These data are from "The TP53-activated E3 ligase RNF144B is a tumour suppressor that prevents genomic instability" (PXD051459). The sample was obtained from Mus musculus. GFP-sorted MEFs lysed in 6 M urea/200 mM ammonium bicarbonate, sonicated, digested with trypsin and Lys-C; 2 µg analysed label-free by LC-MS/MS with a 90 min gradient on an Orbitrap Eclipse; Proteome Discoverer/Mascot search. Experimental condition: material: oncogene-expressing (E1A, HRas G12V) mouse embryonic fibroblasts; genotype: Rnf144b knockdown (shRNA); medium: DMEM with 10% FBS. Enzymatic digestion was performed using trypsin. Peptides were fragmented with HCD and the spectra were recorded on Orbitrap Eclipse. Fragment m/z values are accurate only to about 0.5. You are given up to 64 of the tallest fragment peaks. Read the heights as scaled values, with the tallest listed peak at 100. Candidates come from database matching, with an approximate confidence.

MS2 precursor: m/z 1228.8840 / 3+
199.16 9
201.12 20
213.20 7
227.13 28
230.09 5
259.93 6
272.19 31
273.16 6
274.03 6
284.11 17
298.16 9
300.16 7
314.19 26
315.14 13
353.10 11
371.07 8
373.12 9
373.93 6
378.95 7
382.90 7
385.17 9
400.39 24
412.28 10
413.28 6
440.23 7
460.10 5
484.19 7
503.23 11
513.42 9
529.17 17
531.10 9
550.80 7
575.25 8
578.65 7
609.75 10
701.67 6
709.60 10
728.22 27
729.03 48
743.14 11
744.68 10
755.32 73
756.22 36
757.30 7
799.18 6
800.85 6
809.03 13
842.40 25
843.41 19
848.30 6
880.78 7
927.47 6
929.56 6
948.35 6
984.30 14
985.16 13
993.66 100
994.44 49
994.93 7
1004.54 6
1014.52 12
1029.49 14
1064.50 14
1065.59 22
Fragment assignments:
272.19	y2 +PR
400.39	y3 +Q
529.17	y4 +E
755.32	y6 +PE
842.40	y7 +S
993.66	y18^2
201.12	b2 +AE
314.19	b3 +L
927.47	b9
1064.50	b10 or y20^2
756.22	y6 iso1
Sequence: AELVC(cam)LSGPHPVPEAAAPEGSC(cam)PDSGPC(cam)SPEEQPR 90%
Modifications: carbamidomethylation on C5, carbamidomethylation on C22 and carbamidomethylation on C28; Formula: C153H238N44O56S3; Share of listed intensity explained: 39%; Cleavages seen: 9 of 34; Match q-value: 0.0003; Source protein: Esterase OVCA2 (Ovca2, Q9D7E3); Residues: 37-71; Taxon: Mus musculus; Neutral mass: 3683.630 Da; Residues whose order the peaks leave open: A1-E2, V4-P9, H10-A17, P18-C28, P30-E31, P34-R35